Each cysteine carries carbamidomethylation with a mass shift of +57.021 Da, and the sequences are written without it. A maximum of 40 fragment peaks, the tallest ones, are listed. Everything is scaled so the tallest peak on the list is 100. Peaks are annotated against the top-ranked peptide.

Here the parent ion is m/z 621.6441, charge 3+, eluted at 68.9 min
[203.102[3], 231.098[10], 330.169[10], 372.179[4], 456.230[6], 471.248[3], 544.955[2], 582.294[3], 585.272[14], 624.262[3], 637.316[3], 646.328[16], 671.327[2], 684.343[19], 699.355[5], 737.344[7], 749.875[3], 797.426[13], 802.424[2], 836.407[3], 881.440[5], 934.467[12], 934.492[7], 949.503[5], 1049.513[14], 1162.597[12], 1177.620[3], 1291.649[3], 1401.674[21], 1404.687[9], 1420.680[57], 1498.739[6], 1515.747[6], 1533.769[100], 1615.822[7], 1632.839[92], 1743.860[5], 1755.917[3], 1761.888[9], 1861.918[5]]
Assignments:
| m/z | ion |
|---|---|
| 456.230 | y4 |
| 585.272 | y5 |
| 684.343 | y6 |
| 797.426 | y7 |
| 934.492 | y8 |
| 1049.513 | y9 |
| 1162.597 | y10 |
| 1291.649 | y11 |
| 646.328 | y11^2 |
| 1420.680 | y12 |
| 1533.769 | y13 |
| 1632.839 | y14 |
| 1761.888 | y15 |
| 881.440 | y15^2 |
| 231.098 | b2 |
| 330.169 | b3 |
| 637.316 | y11-H2O^2 |
| 1515.747 | y13-H2O |
| 1615.822 | y14-NH3 |
| 1743.860 | y15-H2O |
| 203.102 | a2 |
| 372.179 | int(LEE) |
| 471.248 | int(EVLE) |
Suggested sequence: TEVLEELDHLVESHGR
Match probability: 99%
Formula: C79H127N23O29 | Theoretical neutral mass: 1861.9170 Da | Precursor mass error: -3.5 ppm | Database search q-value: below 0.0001 | Neutral mass: 1861.910 Da | Order not fixed by the main ion series: S13-R16

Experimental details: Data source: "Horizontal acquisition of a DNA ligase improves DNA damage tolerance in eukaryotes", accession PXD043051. Origin (species): Adineta vaga. Conditions of this sample: material: whole animal soluble protein extract. The digesting enzyme was trypsin. Instrument for these spectra: timsTOF Pro.